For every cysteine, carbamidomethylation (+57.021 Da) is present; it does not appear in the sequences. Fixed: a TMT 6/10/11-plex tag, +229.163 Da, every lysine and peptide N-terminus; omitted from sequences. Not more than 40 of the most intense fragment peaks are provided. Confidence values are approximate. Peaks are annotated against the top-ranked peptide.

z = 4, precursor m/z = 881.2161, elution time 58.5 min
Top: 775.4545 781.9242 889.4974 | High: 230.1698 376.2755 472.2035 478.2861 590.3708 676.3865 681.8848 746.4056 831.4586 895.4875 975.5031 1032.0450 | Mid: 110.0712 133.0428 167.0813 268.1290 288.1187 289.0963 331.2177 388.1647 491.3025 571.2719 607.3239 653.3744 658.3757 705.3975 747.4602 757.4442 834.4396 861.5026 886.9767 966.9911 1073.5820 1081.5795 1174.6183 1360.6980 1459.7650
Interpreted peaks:
mz,ion
133.0428,immonium C(cam)
230.1698,tag ion
288.1187,TGE internal
289.0963,CQ internal
331.2177,b1+
376.2755,y1+
388.1647,CQV internal
472.2035,PSTGE internal
478.2861,b2+
491.3025,y2+
571.2719,PSTGEV internal
590.3708,y3+
653.3744,y7++
658.3757,b4-H2O+
676.3865,b4+
681.8848,y8++
705.3975,y4+
746.4056,y9++
747.4602,a5+
757.4442,b5-H2O+
775.4545,b5+
781.9242,y10++
831.4586,y11++
834.4396,y5+
861.5026,a6+
886.9767,y12-NH3++
889.4974,b6+
895.4875,y12++
966.9911,y13-NH3++
975.5031,y13++
1032.0450,y14++
1073.5820,b8+
1081.5795,y15++
1174.6183,parent+++
1360.6980,b11+
1459.7650,b12+
What it could be:
  TFPTVNPSTGEVICQVAEGNKEDVDK, very high, 99%
PTMs: only the fixed ones | Calculated mass: 3520.8328 Da | Mass error: +0.7 ppm | Share of listed intensity explained: 96% | Bond coverage: 20 of 25 | Protein match: Aldehyde dehydrogenase, mitochondrial (Aldh2, P47738) | Protein positions: 55-80 | Taxon: Mus musculus | Measured neutral mass: 3520.835 Da

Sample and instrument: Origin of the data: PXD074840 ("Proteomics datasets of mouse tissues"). The material is from Mus musculus. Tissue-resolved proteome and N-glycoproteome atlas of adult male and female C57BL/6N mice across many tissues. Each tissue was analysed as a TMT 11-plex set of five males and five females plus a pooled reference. Experimental condition: strain: C57BL/6N; sex: male and female mixed in TMT set. The proteins were cleaved with trypsin. How were the spectra acquired? On Orbitrap Exploris 240, using HCD.